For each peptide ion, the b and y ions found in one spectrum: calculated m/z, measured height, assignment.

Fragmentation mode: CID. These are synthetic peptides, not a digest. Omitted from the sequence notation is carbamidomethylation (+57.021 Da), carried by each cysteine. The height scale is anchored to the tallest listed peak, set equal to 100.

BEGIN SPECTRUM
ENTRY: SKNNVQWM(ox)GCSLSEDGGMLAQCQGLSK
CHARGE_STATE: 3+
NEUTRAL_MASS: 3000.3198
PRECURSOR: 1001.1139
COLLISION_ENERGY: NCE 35
|质荷比|相对强度|归属|
|---|---|---|
|330.1772|1|b3|
|347.2289|3|y3|
|404.2504|10|y4|
|429.2169|1|b7++|
|444.2201|2|b4|
|446.2213|3|y8++|
|502.7346|3|b8++|
|531.2453|1|b9++|
|532.3090|6|y5|
|543.2885|9|b5|
|568.2836|2|y10++|
|596.7943|3|y11++|
|611.2606|4|b10++|
|625.3050|4|y12++|
|671.3471|15|b6|
|692.3396|36|y6|
|711.3187|7|b12++|
|747.3398|6|y14++|
|754.8347|12|b13++|
|790.8558|12|y15++|
|819.3560|10|b14++|
|820.3982|53|y7|
|847.3978|8|y16++|
|857.4265|14|b7|
|876.8694|17|b15++|
|890.9138|11|y17++|
|891.4353|100|y8|
|905.3802|6|b16++|
|933.8909|10|b17++|
|1004.4619|4|b8|
|1004.5193|4|y9|
|1055.9531|18|b19++|
|1061.4833|5|b9|
|1072.9576|24|y20++|
|1091.4717|28|b20++|
|1135.5598|14|y10|
|1155.5010|21|b21++|
|1165.9973|39|y21++|
|1192.5813|18|y11|
|1221.5139|21|b10|
|1230.0265|26|y22++|
|1235.5164|12|b22++|
|1249.6028|31|y12|
|1279.5608|4|y23++|
|1299.5457|25|b23++|
|1308.5460|5|b11|
|1336.5823|4|y24++|
|1364.6296|20|y13|
|1384.5984|37|b25++|
|1393.6036|7|y25++|
|1421.6300|10|b12|
|1428.1144|10|b26++|
|1457.6511|4|y26++|
|1493.6722|8|y14|
|1508.6621|3|b13|
|1580.7043|15|y15|
|1637.7047|4|b14|
|1693.7883|2|y16|
|1752.7316|2|b15|
|1780.8204|1|y17|
|1809.7531|2|b16|
|1866.7745|1|b17|
|1997.8151|1|b18|
|1997.8726|1|y19|
END SPECTRUM

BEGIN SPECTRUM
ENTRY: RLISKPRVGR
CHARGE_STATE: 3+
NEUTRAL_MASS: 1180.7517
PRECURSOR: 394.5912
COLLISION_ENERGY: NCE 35
|质荷比|相对强度|归属|
|---|---|---|
|166.1080|1|y3++|
|175.1190|12|y1|
|192.1419|1|b3++|
|232.1404|4|y2|
|235.6579|2|b4++|
|244.1586|1|y4++|
|270.1924|3|b2|
|292.6850|15|y5++|
|331.2088|20|y3|
|348.2318|6|b6++|
|356.7325|7|y6++|
|383.2765|100|b3|
|400.2485|6|y7++|
|426.2823|16|b7++|
|456.7905|33|y8++|
|470.3085|13|b4|
|487.3099|4|y4|
|504.3273|21|b9++|
|513.3326|74|y9++|
|584.3627|6|y5|
|598.4035|11|b5|
|695.4563|1|b6|
|712.4576|1|y6|
|799.4897|2|y7|
|851.5574|1|b7|
|912.5737|1|y8|
|950.6258|1|b8|
END SPECTRUM

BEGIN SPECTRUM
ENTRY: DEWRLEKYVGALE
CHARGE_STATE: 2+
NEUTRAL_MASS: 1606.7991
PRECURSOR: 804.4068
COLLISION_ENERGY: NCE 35
|质荷比|相对强度|归属|
|---|---|---|
|245.0768|3|b2|
|261.1445|10|y2|
|332.1816|1|y3|
|389.2031|4|y4|
|390.2185|2|y7++|
|415.1956|2|b6++|
|431.1561|4|b3|
|479.2431|2|b7++|
|488.2715|11|y5|
|511.2819|1|y9++|
|560.7747|10|b8++|
|587.2573|25|b4|
|589.3324|5|y10++|
|610.3090|15|b9++|
|638.8196|8|b10++|
|651.3348|21|y6|
|674.3383|20|b11++|
|682.3721|72|y11++|
|700.3413|22|b5|
|730.8802|45|b12++|
|746.8934|60|y12++|
|779.4298|18|y7|
|829.3839|100|b6|
|908.4724|7|y8|
|957.4789|58|b7|
|1021.5565|8|y9|
|1120.5422|28|b8|
|1177.6576|2|y10|
|1219.6106|51|b9|
|1276.6321|7|b10|
|1347.6692|9|b11|
|1363.7368|2|y11|
|1460.7533|1|b12|
|1492.7794|1|y12|
END SPECTRUM